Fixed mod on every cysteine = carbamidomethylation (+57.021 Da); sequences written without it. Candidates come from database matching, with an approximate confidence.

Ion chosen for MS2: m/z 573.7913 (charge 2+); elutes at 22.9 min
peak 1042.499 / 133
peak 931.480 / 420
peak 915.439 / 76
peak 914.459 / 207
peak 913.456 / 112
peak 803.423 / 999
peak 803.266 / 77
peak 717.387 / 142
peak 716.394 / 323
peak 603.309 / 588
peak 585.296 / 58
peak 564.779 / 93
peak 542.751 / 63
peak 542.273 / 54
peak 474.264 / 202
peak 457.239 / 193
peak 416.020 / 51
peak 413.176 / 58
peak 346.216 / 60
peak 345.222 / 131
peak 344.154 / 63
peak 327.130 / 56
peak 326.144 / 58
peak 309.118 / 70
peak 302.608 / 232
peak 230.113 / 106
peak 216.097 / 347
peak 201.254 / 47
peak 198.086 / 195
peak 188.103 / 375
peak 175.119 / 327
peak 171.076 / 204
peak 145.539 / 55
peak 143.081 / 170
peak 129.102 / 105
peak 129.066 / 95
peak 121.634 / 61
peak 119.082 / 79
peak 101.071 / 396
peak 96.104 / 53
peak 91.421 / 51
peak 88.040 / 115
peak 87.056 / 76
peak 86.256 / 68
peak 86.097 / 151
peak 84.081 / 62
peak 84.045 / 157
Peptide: NTQSIEEAVR [99%]
Modifications: none | Molecular formula: C46H79N15O19 | Monoisotopic mass: 1145.5677 Da | Precursor error: +0.3 ppm | Bond coverage: 7 of 9 | Protein: NAD-dependent epimerase/dehydratase domain-containing protein (ASPBRDRAFT_40890, A0A1L9UNK9) | Measured neutral mass: 1145.568 Da | Order not shown by the fragments: N1-T2, A8-V9
Labelled peaks:
m/z 84.045: imm(E-H2O)
m/z 86.097: imm(L/I)
m/z 87.056: a1
m/z 101.071: imm(Q)
m/z 175.119: y1
m/z 188.103: a2
m/z 198.086: b2-H2O
m/z 216.097: b2
m/z 230.113: int TQ
m/z 326.144: b3-H2O
m/z 327.130: b3-NH3
m/z 344.154: b3
m/z 345.222: y3
m/z 413.176: b4-H2O
m/z 457.239: y4-NH3
m/z 474.264: y4
m/z 564.779: prec-H2O^2+
m/z 585.296: y5-H2O
m/z 603.309: y5
m/z 716.394: y6
m/z 803.423: y7
m/z 914.459: y8-NH3
m/z 931.480: y8

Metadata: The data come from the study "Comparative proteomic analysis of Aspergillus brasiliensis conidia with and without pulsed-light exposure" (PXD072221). Origin (species): Aspergillus brasiliensis CBS 101740. The sample was digested using trypsin. Spectra were acquired on Q Exactive HF.